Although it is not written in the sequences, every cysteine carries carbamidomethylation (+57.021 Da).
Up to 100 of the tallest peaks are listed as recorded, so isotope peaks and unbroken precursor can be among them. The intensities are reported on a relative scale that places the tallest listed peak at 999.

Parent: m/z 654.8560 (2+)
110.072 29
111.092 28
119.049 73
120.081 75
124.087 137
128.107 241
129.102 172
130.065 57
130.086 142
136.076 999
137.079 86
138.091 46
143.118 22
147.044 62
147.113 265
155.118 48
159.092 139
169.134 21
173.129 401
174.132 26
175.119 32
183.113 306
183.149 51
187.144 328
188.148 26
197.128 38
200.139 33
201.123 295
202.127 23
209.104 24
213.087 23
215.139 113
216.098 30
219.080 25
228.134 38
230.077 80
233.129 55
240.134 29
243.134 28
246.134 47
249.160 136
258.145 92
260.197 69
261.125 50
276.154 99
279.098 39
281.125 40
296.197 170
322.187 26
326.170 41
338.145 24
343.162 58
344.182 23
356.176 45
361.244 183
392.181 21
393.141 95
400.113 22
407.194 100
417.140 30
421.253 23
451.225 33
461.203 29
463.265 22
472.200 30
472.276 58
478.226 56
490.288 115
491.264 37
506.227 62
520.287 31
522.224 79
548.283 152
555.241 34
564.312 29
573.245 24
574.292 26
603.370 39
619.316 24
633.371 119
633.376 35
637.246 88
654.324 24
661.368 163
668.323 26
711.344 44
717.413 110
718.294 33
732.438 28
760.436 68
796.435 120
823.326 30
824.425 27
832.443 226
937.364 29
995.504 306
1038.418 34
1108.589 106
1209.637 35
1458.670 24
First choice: VTLYDNIETLK
Chance of being right: 99%
PTMs: none; Monoisotopic mass: 1307.6973 Da; Intensity explained: 60%; Cleavages seen: 10 of 10; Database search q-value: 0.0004; Precursor neutral mass: 1307.697 Da
Fragment ions:
129.10 y1-H2O
130.09 y1-NH3
136.08 imm(Y)
137.08 imm(Y) 13C
147.11 y1
173.13 a2
174.13 a2 13C
183.11 b2-H2O
187.14 internal-TL-CO
188.15 internal-TL-CO 13C
197.13 internal-TL-H2O
200.14 internal-NI-CO
201.12 b2
202.13 b2 13C
215.14 internal-TL
228.13 internal-NI
230.08 internal-DN
243.13 internal-IE
260.20 y2
279.10 internal-YD
296.20 b3-H2O
326.17 internal-IET-H2O
343.16 internal-DNI
344.18 internal-IET
361.24 y3
392.18 internal-LYD
393.14 internal-YDN
472.20 internal-DNIE
472.28 y4-H2O
490.29 y4
506.23 internal-LYDN
574.29 b5-H2O
603.37 y5
717.41 y6
832.44 y7
995.50 y8
1108.59 y9
1209.64 y10

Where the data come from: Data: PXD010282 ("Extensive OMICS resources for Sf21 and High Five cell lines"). Species listed for the study: Spodoptera frugiperda and Trichoplusia ni. Sample details: strain: Sf21; material: cells; extract: tryptic peptides, high pH reversed-phase prefractionated; method: MaxQuant Andromeda peak list, HCD FTMS. The digestion used trypsin. Multiply charged fragments may be listed at their singly charged m/z, since the data were charge-deconvoluted.